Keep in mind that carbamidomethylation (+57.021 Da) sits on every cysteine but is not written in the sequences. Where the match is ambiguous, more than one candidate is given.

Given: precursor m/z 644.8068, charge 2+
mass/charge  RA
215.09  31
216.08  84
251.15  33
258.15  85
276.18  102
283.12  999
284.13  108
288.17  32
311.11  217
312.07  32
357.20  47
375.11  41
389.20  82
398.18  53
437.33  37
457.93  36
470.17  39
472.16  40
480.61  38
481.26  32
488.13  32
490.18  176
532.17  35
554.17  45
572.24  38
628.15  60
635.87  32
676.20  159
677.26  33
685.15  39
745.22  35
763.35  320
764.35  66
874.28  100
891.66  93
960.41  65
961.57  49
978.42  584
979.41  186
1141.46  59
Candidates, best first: {"FYSQSGETLEK": 0.99}
Formula: C57H85N13O21; Theoretical neutral mass: 1287.5983 Da; Precursor mass error: +0.6 ppm; Intensity explained: 76%; Backbone bonds with an ion: 8 of 10; Species: Bacillus subtilis; Measured neutral mass: 1287.599 Da; Order not fixed by the main ion series: G6-E7, E10-K11
Peak annotations: a2 at 283.12 | y9 at 978.42 | y7 at 763.35 | b2 at 311.11 | y9 iso1 at 979.41 | y4 at 490.18 | y6 at 676.20 | y2 at 276.18 | y2-H2O at 258.15 | y3 at 389.20 | y7 iso1 at 764.35 | y9-H2O at 960.41 | y10 at 1141.46 | b3 at 398.18 | y9-H2O iso1 at 961.57 | y4-H2O at 472.16 | y6 iso1 at 677.26 | prec-H2O(2+) at 635.87

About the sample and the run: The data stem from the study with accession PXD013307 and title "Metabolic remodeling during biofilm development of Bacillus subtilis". Origin (species): Bacillus subtilis subsp. subtilis NCIB 3610 = ATCC 6051 = DSM 10. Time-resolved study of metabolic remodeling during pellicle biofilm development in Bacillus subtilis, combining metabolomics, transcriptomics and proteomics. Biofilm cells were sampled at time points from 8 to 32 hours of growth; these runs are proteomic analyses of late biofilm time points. Conditions of this sample: strain: NCIB 3610; material: pellicle biofilm cells; time: 28 h. Digested with trypsin. Fragmented by HCD. Low-resolution MS/MS; allow 0.5 m/z on fragment masses.